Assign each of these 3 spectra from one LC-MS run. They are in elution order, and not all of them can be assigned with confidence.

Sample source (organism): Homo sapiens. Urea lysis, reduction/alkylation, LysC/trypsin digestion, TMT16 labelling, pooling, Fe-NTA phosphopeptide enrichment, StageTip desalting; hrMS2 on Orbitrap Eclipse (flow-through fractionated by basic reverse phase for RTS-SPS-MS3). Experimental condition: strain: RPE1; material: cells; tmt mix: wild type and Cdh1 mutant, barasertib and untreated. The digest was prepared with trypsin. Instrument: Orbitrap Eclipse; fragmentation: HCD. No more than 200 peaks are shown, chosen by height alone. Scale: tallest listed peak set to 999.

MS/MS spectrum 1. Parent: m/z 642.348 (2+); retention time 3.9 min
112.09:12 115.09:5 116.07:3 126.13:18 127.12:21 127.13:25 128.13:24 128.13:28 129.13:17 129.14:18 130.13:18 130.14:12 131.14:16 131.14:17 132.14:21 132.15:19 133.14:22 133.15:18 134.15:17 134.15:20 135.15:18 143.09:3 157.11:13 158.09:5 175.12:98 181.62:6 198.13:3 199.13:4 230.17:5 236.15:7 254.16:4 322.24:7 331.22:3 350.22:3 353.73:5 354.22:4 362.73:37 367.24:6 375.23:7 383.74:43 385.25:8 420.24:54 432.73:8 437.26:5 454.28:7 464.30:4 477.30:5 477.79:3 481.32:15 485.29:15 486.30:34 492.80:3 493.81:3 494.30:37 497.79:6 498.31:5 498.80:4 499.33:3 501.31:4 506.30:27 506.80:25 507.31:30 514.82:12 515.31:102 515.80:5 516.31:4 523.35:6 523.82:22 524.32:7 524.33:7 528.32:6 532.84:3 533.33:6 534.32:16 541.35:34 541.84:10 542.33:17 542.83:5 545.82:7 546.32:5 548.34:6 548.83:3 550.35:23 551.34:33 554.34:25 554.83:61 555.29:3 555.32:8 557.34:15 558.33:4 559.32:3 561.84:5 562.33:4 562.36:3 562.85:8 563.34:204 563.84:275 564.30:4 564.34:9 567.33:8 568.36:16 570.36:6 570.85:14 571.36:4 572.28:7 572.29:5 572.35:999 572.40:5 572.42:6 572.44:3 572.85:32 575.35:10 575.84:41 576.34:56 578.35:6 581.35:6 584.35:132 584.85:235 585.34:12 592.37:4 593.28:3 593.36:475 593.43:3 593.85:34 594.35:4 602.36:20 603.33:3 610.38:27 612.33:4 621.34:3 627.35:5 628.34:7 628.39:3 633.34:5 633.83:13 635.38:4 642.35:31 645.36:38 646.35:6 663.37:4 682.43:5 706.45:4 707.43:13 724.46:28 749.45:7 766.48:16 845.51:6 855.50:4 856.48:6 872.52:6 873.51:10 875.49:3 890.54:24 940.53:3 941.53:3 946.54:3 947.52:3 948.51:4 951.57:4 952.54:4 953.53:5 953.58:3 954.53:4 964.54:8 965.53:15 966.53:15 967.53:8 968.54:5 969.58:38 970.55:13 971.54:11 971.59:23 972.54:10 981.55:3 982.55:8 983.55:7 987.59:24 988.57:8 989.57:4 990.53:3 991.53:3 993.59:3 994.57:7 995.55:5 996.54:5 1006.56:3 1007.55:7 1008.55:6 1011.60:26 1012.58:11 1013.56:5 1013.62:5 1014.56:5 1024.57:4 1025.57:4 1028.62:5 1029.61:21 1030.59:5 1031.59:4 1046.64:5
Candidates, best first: no peptide assigned

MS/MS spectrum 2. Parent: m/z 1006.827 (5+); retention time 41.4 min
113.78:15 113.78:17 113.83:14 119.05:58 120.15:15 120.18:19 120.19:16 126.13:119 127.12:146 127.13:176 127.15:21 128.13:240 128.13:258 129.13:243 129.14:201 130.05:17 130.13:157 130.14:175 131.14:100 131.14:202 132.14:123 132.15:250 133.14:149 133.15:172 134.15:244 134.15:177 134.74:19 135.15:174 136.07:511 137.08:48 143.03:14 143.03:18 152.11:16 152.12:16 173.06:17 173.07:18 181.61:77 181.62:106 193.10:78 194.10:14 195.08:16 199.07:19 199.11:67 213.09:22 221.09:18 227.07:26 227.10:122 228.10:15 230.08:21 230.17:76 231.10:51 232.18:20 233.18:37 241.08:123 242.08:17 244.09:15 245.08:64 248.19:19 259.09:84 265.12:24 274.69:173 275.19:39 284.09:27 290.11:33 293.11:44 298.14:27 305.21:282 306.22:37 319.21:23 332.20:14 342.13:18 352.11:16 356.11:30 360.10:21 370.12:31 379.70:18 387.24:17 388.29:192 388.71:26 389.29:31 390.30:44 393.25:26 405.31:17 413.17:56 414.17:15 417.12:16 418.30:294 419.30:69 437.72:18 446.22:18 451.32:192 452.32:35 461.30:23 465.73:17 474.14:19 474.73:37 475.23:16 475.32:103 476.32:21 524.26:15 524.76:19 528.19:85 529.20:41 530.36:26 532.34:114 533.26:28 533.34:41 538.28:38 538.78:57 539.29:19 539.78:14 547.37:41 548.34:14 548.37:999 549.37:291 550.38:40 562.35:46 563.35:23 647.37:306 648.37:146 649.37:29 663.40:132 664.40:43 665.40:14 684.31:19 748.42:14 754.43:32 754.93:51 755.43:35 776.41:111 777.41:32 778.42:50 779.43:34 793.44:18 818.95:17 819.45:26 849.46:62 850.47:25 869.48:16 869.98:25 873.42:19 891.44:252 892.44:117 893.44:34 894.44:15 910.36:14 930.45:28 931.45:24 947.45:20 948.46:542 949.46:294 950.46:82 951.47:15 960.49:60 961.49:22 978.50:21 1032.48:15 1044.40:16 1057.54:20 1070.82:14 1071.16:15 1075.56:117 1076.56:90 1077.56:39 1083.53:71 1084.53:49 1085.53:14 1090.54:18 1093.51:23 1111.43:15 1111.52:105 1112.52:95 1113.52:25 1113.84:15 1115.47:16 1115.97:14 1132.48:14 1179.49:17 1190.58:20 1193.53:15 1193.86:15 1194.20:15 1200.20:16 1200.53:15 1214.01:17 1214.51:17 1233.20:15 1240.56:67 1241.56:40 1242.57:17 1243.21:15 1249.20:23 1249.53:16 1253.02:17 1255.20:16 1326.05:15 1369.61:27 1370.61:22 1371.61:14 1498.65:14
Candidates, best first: unknown

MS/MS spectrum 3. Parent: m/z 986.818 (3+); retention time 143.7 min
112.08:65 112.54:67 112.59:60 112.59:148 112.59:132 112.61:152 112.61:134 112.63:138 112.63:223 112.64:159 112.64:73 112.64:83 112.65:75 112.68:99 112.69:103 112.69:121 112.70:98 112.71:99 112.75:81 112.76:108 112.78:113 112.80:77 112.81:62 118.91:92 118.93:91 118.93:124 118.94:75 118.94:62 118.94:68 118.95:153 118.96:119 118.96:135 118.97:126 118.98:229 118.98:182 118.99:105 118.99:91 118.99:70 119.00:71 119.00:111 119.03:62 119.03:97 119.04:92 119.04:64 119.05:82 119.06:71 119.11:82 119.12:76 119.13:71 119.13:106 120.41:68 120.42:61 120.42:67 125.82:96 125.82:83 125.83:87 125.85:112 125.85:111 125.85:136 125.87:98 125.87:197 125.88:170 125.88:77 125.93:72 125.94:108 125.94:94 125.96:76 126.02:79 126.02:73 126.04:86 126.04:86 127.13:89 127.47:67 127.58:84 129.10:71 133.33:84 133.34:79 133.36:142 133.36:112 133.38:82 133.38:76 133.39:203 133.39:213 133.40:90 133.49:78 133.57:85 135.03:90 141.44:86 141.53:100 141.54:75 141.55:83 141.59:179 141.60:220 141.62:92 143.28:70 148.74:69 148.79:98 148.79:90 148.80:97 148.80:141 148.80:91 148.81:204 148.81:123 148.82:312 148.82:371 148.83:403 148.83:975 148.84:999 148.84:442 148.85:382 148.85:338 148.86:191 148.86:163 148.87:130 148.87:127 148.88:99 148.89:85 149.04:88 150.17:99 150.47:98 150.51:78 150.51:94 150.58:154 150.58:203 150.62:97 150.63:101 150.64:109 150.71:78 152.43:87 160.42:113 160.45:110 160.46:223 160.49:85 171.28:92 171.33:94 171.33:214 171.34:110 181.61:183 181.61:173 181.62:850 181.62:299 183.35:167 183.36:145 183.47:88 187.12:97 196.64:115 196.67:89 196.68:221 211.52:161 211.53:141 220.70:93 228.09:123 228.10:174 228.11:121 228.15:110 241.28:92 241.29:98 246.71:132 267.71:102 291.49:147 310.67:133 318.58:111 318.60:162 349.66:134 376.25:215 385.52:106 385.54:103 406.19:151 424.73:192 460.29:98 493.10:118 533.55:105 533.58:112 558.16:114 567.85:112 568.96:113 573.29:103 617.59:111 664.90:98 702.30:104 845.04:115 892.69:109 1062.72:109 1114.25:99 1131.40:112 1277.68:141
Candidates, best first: no reliable match